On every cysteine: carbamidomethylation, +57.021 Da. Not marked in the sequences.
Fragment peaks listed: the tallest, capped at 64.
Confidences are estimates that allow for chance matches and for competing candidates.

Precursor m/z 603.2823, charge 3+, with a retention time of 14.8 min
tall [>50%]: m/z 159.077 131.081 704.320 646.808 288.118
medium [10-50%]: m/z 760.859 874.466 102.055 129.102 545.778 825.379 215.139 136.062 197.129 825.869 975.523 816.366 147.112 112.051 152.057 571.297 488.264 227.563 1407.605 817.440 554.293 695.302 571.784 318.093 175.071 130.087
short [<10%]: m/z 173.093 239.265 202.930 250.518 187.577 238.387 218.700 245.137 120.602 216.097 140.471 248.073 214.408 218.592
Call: SAEIDSDDTGGSAAQKQK
Estimated probability: 99%
Molecular formula: C71H118N22O33; Precursor error: +1.1 ppm; Cleavages seen: 9 of 17; Stretches of unproven order: S1-A2, S6-D7, G11-Q17
Assignments:
- 102.055: Imm-E
- 129.102: y1-H2O
- 130.087: y1-NH3
- 131.081: a2
- 147.112: y1
- 159.077: b2
- 216.097: int(TGG)
- 288.118: b3
- 318.093: int(DSD)
- 488.264: y10^2+
- 545.778: y11^2+
- 646.808: y13^2+
- 704.320: y14^2+
- 760.859: y15^2+
- 816.366: y16-H2O^2+
- 817.440: y8
- 825.379: y16^2+
- 874.466: y9
- 975.523: y10

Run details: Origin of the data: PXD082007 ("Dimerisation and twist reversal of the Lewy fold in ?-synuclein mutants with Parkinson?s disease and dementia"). organism=Homo sapiens. The sample was digested using trypsin. How were the ions fragmented? By HCD.